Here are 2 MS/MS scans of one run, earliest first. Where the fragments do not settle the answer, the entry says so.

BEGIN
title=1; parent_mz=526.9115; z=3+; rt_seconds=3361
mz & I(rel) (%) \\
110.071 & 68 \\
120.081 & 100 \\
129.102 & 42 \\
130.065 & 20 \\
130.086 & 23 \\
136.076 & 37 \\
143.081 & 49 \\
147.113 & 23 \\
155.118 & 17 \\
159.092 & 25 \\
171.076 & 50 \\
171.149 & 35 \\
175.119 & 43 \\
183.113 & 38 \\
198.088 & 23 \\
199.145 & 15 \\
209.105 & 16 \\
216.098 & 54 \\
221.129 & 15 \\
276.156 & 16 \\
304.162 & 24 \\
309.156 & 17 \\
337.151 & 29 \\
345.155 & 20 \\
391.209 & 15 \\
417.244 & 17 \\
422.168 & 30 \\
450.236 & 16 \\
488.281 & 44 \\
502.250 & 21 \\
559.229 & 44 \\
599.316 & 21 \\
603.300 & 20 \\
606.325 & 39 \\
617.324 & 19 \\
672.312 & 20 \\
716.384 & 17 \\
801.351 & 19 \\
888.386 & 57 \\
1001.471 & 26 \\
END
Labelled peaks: {"immonium F": 120.081, "immonium H": 110.071, "y7": 888.386, "b2": 216.098, "y4": 559.229, "y1-H2O": 129.102, "y3": 422.168, "y8": 1001.471, "y1-NH3": 130.086, "y1": 147.113, "b2-H2O": 198.088, "y5": 672.312, "b3-H2O": 345.155, "y6": 801.351}
Possible identities:
1. (cam)-GTFSQLSELHC(cam)DK: likely, 70%
Neutral mass: 1577.713 Da

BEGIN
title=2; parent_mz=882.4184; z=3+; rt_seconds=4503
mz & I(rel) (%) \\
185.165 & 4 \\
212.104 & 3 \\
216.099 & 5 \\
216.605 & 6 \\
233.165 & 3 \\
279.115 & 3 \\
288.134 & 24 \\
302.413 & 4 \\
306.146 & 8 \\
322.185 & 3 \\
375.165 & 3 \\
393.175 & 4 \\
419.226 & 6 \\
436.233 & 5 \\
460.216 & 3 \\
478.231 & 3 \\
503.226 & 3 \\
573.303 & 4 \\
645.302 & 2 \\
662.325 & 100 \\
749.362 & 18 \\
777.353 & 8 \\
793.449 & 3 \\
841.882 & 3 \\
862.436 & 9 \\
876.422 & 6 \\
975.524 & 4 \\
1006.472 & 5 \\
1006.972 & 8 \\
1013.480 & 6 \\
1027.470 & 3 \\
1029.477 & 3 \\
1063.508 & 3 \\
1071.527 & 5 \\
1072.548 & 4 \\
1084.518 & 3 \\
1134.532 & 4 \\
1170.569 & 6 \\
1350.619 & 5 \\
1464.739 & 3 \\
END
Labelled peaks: {"y5": 662.325, "b3-H2O": 288.134, "y6": 777.353, "y16^2+ iso1": 1006.972, "b3": 306.146, "y7": 876.422, "y19^2+": 1170.569, "y8": 1013.480, "y3": 436.233, "y16^2+": 1006.472, "internal SQ": 216.099, "b4": 393.175, "y2": 322.185, "b5-H2O": 503.226, "b4-H2O": 375.165, "y13^2+": 841.882, "y5-NH3": 645.302}
Possible identities:
1. GTFSQLSELH(ox)C(cam)DKLHVDPENFR: long shot, 20%
2. GTFSQLSELHC(cam)DKLH(ox)VDPENFR: long shot, 15%
Neutral mass: 2644.233 Da

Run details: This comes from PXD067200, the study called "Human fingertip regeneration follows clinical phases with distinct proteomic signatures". The analysed material came from Homo sapiens. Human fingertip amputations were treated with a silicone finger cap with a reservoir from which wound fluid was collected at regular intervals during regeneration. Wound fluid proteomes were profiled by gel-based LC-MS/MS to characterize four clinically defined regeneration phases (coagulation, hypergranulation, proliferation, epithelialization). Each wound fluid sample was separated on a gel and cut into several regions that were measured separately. Wound fluid proteins separated by gel; gel regions excised, reduced, alkylated, in-gel trypsin digested; retention time peptide standards spiked; nano-LC with trap column, 90 min gradient; Q Exactive HF data-dependent acquisition, label-free. The sample: material: wound fluid; clinical group: fingertip amputation wound; treatment: silicone finger cap. Proteolysis: trypsin. MS used: Q Exactive HF.